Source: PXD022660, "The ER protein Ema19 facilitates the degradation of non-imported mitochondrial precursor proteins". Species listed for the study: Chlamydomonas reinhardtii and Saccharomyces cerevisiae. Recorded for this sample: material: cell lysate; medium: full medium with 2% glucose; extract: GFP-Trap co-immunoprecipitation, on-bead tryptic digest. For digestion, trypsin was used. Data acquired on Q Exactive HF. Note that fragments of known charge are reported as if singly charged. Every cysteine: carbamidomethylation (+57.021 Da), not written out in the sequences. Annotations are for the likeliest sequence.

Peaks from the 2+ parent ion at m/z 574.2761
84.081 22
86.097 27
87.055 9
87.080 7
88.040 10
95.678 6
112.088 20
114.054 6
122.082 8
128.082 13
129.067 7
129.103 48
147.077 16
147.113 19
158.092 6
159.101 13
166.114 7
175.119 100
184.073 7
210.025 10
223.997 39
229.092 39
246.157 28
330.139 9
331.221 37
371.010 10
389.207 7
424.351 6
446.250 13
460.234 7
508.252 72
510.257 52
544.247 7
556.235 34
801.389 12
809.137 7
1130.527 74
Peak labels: {"y1": 175.119, "y2": 331.221, "y3": 446.250, "y8 2+": 460.234, "b2": 229.092, "b3": 330.139, "y1-NH3": 158.092, "y4-NH3": 544.247, "y7-NH3": 801.389, "y9-H2O 2+": 508.252, "a1": 87.055, "immonium L/I": 86.097, "immonium D": 88.040, "immonium R-NH3": 112.088}
Assignment: NNTSGIDDRR (confidence 98%)
Modifications: none | Chemical formula: C43H74N18O19 | Theoretical neutral mass: 1146.5378 Da | Precursor mass error: -0.1 ppm | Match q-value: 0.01 | Protein match: Ubiquitin carboxyl-terminal hydrolase 3 (UBP3, Q01477) | Protein positions: 834-843 | Neutral mass: 1146.538 Da | Order taken from the database: S4-D7